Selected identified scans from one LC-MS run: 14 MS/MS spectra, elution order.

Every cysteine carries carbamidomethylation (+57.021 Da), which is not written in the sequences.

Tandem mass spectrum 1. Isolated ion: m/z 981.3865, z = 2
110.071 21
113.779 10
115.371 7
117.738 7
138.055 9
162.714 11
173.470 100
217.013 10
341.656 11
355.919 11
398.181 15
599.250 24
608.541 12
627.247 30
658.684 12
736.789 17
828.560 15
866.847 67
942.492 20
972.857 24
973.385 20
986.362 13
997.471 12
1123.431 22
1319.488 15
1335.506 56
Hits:
1. NDPYHPDHFNCSNCGK 90%
Precursor mass error: +0.2 ppm
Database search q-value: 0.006
Neutral mass: 1960.758 Da
Order not fixed by the main ion series: N1-D2, P3-Y4, P6-D7, H8-K16
Fragment annotation:
110.071: imm H
398.181: PYH internal
599.250: a5
627.247: b5
736.789: y12^2
866.847: y14^2
972.857: parent-NH3^2
1123.431: y9
1335.506: y11

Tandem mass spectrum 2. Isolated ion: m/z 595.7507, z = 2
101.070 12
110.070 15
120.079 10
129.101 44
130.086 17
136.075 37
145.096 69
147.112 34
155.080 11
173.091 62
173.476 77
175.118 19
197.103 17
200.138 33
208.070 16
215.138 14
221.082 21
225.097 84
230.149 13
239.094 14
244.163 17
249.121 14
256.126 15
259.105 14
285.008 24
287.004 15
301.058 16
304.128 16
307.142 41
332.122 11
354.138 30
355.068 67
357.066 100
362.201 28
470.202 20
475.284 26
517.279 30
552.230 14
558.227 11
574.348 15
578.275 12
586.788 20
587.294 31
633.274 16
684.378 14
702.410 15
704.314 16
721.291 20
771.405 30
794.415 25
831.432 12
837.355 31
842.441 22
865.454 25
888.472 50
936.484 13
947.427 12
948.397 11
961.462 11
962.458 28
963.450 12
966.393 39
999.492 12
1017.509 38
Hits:
1. SHEGFYYCK 99%
Precursor mass error: +0.5 ppm
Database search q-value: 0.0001
Neutral mass: 1189.487 Da
Order not fixed by the main ion series: G4-F5
Fragment annotation:
110.070: imm H
120.079: imm F
129.101: y1-H2O
130.086: y1-NH3
136.075: imm Y
147.112: y1
197.103: a2
225.097: b2
307.142: y2
354.138: b3
470.202: y3
552.230: y8^2
558.227: b5
721.291: b6
837.355: y6
966.393: y7
Probably co-isolated: TAEGEQVINTK/2 at m/z 595.31, with b2 173.091, y3 362.201, y4 475.284, y5 574.348, y6 702.410, y8 888.472, y9 1017.509

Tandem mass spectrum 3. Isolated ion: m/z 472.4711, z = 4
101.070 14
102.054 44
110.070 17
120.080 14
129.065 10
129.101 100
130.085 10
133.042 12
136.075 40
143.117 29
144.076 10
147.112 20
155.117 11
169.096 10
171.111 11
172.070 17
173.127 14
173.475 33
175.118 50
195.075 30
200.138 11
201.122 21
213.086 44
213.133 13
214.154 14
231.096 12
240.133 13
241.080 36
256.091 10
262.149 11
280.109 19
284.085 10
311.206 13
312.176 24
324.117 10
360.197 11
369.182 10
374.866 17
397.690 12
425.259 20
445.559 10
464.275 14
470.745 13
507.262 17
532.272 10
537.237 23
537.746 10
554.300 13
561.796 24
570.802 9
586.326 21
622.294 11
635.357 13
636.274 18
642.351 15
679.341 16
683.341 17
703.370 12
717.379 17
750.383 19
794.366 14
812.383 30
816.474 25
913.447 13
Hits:
1. SKPAAEETCYDKFNAR 90%
Precursor mass error: -4.0 ppm
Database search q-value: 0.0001
Neutral mass: 1885.855 Da
Order not fixed by the main ion series: S1-T8, N14-A15
Fragment annotation:
102.054: imm E
120.080: imm F
133.042: imm C(cam)
136.075: imm Y
175.118: y1
360.197: y3
507.262: y4
537.237: y8^2
635.357: y5
750.383: y6
913.447: y7

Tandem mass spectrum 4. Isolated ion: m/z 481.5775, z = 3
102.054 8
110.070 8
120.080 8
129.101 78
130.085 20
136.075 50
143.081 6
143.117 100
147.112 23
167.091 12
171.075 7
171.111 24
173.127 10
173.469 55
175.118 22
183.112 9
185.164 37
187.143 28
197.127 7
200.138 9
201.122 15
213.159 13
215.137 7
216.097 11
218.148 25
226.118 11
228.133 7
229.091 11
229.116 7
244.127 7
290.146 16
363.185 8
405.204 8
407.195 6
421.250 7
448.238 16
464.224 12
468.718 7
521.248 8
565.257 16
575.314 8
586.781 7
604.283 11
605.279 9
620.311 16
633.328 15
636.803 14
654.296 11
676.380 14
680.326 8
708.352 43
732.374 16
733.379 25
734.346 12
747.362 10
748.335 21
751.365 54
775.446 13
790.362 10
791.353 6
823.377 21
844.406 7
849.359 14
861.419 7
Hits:
1. AVTGYKDPYTEAK 99%
Precursor mass error: +1.2 ppm
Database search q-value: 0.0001
Neutral mass: 1441.711 Da
Order not fixed by the main ion series: A1-V2, T3-K6, P8-Y9, T10-E11
Fragment annotation:
102.054: imm E
129.101: y1-H2O
130.085: y1-NH3
136.075: imm Y
143.117: a2
147.112: y1
171.111: b2
200.138: y2-H2O
201.122: y2-NH3
218.148: y2
448.238: y4
604.283: b11-H2O^2
636.803: y11^2
708.352: y6
823.377: y7

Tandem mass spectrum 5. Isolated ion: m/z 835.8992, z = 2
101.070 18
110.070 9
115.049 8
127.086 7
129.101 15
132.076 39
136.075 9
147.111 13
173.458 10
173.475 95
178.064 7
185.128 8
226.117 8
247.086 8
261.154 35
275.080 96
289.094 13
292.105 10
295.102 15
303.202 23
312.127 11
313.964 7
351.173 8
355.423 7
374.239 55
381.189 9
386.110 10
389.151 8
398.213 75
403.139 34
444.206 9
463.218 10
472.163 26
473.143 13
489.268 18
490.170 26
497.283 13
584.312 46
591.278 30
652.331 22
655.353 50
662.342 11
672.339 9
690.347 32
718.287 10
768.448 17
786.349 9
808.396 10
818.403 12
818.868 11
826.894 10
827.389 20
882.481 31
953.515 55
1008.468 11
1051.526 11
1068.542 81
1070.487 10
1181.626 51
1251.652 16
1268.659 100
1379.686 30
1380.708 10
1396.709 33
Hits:
1. NCQSLDANLASVHNK 99%
Precursor mass error: -0.2 ppm
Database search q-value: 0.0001
Neutral mass: 1669.784 Da
Order not fixed by the main ion series: N1-C2
Fragment annotation:
101.070: imm Q
110.070: imm H
129.101: y1-H2O
147.111: y1
185.128: LA internal
247.086: a2
261.154: y2
275.080: b2
289.094: CQ internal
381.189: y3-NH3
386.110: b3-NH3
398.213: y3
403.139: b3
444.206: QSLD internal
472.163: b4-H2O
473.143: b4-NH3
490.170: b4
497.283: y4
584.312: y5
655.353: y6
690.347: y13-NH3^2
718.287: b6
768.448: y7
826.894: parent-H2O^2
827.389: parent-NH3^2
882.481: y8
953.515: y9
1051.526: y10-NH3
1068.542: y10
1181.626: y11
1251.652: y12-NH3
1268.659: y12
1379.686: y13-NH3
1396.709: y13

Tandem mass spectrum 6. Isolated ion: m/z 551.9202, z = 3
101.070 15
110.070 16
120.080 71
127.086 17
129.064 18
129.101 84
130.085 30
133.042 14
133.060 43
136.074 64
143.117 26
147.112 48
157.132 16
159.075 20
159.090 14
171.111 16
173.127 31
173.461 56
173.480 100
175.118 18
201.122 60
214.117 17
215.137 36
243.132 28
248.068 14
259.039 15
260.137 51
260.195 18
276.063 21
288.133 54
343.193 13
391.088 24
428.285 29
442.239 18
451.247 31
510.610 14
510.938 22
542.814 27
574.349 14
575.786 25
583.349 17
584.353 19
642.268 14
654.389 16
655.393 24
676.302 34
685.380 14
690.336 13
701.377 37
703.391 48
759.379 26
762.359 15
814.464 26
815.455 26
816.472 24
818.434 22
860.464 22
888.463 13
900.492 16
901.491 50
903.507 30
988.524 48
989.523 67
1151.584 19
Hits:
1. DCDICSSIEGEIKK 99%
Precursor mass error: +0.1 ppm
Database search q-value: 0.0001
Neutral mass: 1652.739 Da
Order not fixed by the main ion series: D1-C2, C5-S6, G10-K13
Fragment annotation:
129.101: y1-H2O
130.085: y1-NH3
133.042: imm C(cam)
147.112: y1
248.068: a2
276.063: b2
343.193: y6-H2O^2
391.088: b3
574.349: y5
575.786: y10^2
685.380: y6-H2O
703.391: y6
816.472: y7
903.507: y8

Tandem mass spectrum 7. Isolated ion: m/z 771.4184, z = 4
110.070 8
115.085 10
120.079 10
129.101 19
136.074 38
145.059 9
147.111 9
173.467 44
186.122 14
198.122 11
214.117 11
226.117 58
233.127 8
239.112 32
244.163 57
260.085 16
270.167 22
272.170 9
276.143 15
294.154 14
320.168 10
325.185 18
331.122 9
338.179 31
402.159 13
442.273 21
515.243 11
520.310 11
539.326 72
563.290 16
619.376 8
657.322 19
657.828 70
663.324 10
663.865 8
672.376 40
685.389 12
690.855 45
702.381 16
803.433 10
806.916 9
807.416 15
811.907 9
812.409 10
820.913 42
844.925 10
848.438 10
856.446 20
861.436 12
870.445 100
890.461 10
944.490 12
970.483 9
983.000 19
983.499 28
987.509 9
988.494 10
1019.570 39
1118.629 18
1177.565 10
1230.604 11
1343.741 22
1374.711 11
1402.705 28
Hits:
1. HTVPQPNQPRPQPYVPQVGETLVYIPK 99%
Precursor mass error: +1.5 ppm
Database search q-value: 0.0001
Neutral mass: 3081.644 Da
Order not fixed by the main ion series: H1-T2, P4-Q5, P6-Q12, P13-Y14, P16-Q17, G19-L22, Y24-I25
Fragment annotation:
110.070: imm H
129.101: y1-H2O
136.074: imm Y
147.111: y1
198.122: PQ-CO internal
226.117: PQ internal
239.112: b2
244.163: y2
320.168: b3-H2O
325.185: VPQ internal
338.179: b3
520.310: y4
563.290: b5
619.376: y5
663.865: y12-NH3^2
672.376: y12^2
690.855: b12^2
811.907: b14-H2O^2
812.409: b14-H2O^2+i
820.913: b14^2
861.436: b15-H2O^2
870.445: b15^2
983.000: b17^2
983.499: b17^2+i
1019.570: y9
1118.629: y10
1343.741: y12

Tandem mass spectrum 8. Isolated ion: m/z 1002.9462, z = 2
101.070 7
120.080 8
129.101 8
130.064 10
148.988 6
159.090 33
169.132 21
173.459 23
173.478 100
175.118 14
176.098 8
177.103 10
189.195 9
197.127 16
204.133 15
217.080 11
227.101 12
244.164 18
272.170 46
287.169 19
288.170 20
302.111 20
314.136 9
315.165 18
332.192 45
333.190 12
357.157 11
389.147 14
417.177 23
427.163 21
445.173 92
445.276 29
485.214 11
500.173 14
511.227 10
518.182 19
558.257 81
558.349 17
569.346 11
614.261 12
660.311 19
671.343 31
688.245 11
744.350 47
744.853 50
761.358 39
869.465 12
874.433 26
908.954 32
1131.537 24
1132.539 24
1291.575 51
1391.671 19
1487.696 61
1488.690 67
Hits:
1. WDSEPVCQEITCEVPR 99%
Precursor mass error: +3.1 ppm
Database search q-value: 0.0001
Neutral mass: 2003.878 Da
Order not fixed by the main ion series: W1-D2, P5-V6, Q8-E9, C12-V14
Fragment annotation:
101.070: imm Q
159.090: imm W
175.118: y1
272.170: y2
302.111: b2
314.136: SEP internal
357.157: PVC internal
389.147: b3
485.214: PVCQ internal
500.173: b4-H2O
518.182: b4
614.261: PVCQE internal
660.311: y5
744.350: y12^2
744.853: y12^2+i
761.358: y6
874.433: y7
1131.537: y9
1132.539: y9+i
1291.575: y10
1487.696: y12
1488.690: y12+i

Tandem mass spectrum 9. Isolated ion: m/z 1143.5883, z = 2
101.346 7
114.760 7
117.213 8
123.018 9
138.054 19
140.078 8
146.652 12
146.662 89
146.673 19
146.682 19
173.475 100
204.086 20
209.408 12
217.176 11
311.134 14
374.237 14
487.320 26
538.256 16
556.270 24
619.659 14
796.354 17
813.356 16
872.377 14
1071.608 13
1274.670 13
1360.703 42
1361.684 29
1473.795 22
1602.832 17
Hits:
1. EAQNLQEISSDTQQQVLNIK 90%
Precursor mass error: +5.3 ppm
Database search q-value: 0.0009
Neutral mass: 2285.162 Da
Order not fixed by the main ion series: E1-L5, S9-D11, T12-V16, N18-K20
Fragment annotation:
311.134: b3-H2O
374.237: y3
487.320: y4
538.256: b5-H2O
556.270: b5
796.354: b7-NH3
1071.608: y9
1360.703: y12
1473.795: y13
1602.832: y14

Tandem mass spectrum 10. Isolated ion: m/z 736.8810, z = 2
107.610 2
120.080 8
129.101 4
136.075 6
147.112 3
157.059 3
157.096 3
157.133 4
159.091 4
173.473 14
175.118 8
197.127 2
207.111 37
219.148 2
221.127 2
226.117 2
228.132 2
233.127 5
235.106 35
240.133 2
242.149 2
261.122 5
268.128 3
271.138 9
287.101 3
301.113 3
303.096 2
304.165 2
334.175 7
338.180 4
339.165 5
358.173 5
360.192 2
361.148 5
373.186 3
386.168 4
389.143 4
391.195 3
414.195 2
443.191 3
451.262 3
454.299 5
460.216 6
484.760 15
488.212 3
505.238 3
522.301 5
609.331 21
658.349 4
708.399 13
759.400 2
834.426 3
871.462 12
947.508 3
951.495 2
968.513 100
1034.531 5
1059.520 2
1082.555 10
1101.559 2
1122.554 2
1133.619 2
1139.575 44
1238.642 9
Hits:
1. SFVGNPYVSALYR 99%
Precursor mass error: +1.0 ppm
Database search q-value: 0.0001
Neutral mass: 1471.747 Da
Order not fixed by the main ion series: S1-F2
Fragment annotation:
120.080: imm F
129.101: VG-CO internal
136.075: imm Y
157.096: VG internal
175.118: y1
207.111: a2
233.127: PY-CO internal
235.106: b2
261.122: PY internal
271.138: VGN internal
304.165: FVG internal
334.175: b3
338.180: y2
360.192: PYV internal
373.186: b4-H2O
391.195: b4
451.262: y3
484.760: y8^2
488.212: b5-NH3
505.238: b5
522.301: y4
609.331: y5
708.399: y6
871.462: y7
951.495: y8-NH3
968.513: y8
1082.555: y9
1122.554: y10-NH3
1139.575: y10
1238.642: y11

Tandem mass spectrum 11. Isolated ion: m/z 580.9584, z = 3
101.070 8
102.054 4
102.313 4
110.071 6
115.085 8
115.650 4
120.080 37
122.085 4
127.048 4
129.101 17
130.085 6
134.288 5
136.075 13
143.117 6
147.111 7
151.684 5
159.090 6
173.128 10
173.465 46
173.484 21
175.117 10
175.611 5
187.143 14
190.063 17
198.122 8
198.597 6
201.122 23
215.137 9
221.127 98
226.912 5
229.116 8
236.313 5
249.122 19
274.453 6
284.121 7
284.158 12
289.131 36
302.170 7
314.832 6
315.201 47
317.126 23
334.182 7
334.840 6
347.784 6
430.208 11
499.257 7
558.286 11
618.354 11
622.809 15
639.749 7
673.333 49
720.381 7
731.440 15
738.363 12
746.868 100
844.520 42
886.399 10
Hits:
1. TFFTEVLNEAERER 90%
Precursor mass error: +3.2 ppm
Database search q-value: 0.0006
Neutral mass: 1739.853 Da
Order not fixed by the main ion series: T1-F2, V6-E13
Fragment annotation:
102.054: imm E
120.080: imm F
175.117: y1
221.127: a2
249.122: b2
558.286: y9^2
622.809: y10^2
673.333: y11^2
738.363: y12-NH3^2
746.868: y12^2
886.399: y7-NH3

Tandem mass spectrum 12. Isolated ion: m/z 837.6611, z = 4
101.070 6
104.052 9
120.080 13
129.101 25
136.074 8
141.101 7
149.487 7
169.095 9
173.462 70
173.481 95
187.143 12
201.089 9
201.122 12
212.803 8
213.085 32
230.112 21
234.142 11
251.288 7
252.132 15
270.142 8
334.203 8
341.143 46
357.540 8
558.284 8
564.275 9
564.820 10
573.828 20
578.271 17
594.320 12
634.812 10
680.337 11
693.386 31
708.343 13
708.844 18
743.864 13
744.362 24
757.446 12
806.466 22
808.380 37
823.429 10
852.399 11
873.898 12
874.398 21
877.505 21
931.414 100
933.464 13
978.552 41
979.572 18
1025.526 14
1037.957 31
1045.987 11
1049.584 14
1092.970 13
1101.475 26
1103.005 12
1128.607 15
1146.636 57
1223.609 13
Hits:
1. KQGSTTDNVSHLFAEMDPDQPATAIVNFVSK 99%
Precursor mass error: +0.4 ppm
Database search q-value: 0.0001
Neutral mass: 3346.615 Da
Order not fixed by the main ion series: K1-H11, P18-Q20, N27-V29, S30-K31
Fragment annotation:
101.070: imm Q
104.052: imm M
120.080: b2-H2O^2
129.101: y1-H2O
141.101: PA-CO internal
169.095: PA internal
213.085: DP internal
234.142: y2
252.132: PAT-H2O internal
270.142: PAT internal
341.143: PDQ internal
564.820: y11-H2O^2
573.828: y11^2
578.271: b11^2
594.320: y5
634.812: b12^2
693.386: y6
708.343: b13^2
708.844: b13^2+i
743.864: b14^2
806.466: y7
808.380: b15^2
873.898: b16^2
874.398: b16^2+i
877.505: y8
931.414: b17^2
978.552: y9
1049.584: y10
1092.970: b20-NH3^2
1101.475: b20^2
1146.636: y11

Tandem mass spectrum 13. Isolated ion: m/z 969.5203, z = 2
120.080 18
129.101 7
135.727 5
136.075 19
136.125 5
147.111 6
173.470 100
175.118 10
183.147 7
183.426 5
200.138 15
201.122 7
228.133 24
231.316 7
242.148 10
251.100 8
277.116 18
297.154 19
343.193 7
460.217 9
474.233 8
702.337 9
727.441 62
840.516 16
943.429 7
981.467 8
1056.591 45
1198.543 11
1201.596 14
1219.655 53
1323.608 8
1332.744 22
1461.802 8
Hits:
1. NLSYQLYSEIPASALLR 90%
Precursor mass error: +0.1 ppm
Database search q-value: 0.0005
Neutral mass: 1937.026 Da
Order not fixed by the main ion series: N1-L2, S3-Q5, S8-E9, P11-L16
Fragment annotation:
136.075: imm Y
175.118: y1
200.138: a2
201.122: LS internal
228.133: b2
242.148: QL internal
251.100: SY internal
297.154: b3-H2O
343.193: ASAL internal
460.217: b4-H2O
702.337: b6-NH3
727.441: y7
840.516: y8
1056.591: y10
1219.655: y11
1332.744: y12

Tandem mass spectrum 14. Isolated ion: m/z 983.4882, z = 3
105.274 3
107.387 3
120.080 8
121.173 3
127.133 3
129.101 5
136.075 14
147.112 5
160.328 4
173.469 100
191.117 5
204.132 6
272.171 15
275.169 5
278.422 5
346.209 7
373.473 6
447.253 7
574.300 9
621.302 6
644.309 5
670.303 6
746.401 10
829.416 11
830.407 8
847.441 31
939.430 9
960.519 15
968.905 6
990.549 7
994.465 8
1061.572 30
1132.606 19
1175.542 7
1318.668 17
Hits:
1. AFQNLSSVFISSGYEGEATLTDALTAAGK 90%
Precursor mass error: -0.8 ppm
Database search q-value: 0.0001
Neutral mass: 2947.443 Da
Order not fixed by the main ion series: A1-L5, S6-V8, F9-E15, G16-E17, L20-T21, D22-L24
Fragment annotation:
120.080: imm F
129.101: y1-H2O
136.075: imm Y
147.112: y1
191.117: a2
204.132: y2
275.169: y3
346.209: y4
447.253: y5
574.300: b5
644.309: b6-NH3
746.401: y8
829.416: b8-H2O
830.407: b8-NH3
847.441: b8
960.519: y10
1061.572: y11
1132.606: y12
1318.668: y14

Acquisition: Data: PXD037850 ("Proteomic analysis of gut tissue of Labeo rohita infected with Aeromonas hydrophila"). The sample was taken from Labeo rohita. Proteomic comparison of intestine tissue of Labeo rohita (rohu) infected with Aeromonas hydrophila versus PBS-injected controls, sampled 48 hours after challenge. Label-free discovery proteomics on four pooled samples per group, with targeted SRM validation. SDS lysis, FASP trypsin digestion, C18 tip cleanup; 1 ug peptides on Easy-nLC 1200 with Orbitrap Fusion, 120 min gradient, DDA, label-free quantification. Experimental condition: material: intestine tissue; treatment: vehicle (PBS injection); time: 48 hours post infection. Enzyme: trypsin. Instrument: Orbitrap Fusion, HCD.